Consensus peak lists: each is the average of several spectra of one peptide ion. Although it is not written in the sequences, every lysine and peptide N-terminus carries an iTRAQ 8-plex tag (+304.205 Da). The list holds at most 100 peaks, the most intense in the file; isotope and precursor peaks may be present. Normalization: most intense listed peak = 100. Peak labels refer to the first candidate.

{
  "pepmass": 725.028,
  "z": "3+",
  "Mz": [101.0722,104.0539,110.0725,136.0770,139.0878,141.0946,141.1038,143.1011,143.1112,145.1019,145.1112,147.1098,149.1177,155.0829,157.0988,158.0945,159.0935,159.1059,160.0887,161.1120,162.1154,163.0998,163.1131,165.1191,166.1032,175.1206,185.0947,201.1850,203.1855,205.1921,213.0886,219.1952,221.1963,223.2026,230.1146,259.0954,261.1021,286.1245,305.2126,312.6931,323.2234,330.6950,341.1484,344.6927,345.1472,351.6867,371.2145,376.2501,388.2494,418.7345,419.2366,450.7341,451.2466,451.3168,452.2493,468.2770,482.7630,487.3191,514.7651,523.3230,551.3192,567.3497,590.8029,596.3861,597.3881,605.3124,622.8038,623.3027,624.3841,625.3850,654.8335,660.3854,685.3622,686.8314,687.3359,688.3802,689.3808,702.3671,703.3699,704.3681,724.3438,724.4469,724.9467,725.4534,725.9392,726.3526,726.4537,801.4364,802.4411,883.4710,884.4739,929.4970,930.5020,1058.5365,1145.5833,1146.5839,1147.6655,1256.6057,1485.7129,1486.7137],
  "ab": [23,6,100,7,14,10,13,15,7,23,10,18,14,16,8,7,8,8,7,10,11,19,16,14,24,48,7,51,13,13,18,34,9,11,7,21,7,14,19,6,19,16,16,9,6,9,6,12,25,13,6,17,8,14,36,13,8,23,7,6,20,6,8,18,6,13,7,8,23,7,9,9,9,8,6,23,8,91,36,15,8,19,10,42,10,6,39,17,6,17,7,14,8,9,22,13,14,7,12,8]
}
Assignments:
- imm Q, 101.0722
- imm M, 104.0539
- imm H, 110.0725
- y1-NH3, 158.0945
- y1, 175.1206
- PGM internal, 286.1245
- intact tag, 305.2126
- PDQ internal, 341.1484
- b3++, 344.6927
- QSE internal, 345.1472
- y6++, 351.6867
- b5++, 450.7341
- b1, 452.2493
- b2-CH4SO, 487.3191
- b6++, 514.7651
- a2, 523.3230
- b2, 551.3192
- y5, 605.3124
- b8++, 622.8038
- b8++ isotope, 623.3027
- b3-CH4SO, 624.3841
- b3-CH4SO isotope, 625.3850
- a3, 660.3854
- b9++, 686.8314
- b9++ isotope, 687.3359
- b3, 688.3802
- b3 isotope, 689.3808
- y6, 702.3671
- y6 isotope, 703.3699
- y6 2nd isotope, 704.3681
- y7, 801.4364
- y7 isotope, 802.4411
- y8, 929.4970
- y8 isotope, 930.5020
- y9, 1058.5365
- y10, 1145.5833
- y10 isotope, 1146.5839
- y11-NH3, 1256.6057
- y13, 1485.7129
- y13 isotope, 1486.7137
Candidate peptides: {"M[Oxidation]VHPDQSEQVPGMIER": "99%"}
Monoisotopic mass: 2172.0610 Da
Source protein: Small ribosomal subunit protein bS6 (rpsF, P02358)
Taxon: Escherichia coli
Residues the ladder does not order: P4-D5, G12-E15

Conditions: Species sampled: Escherichia coli. Fragmentation technique: HCD.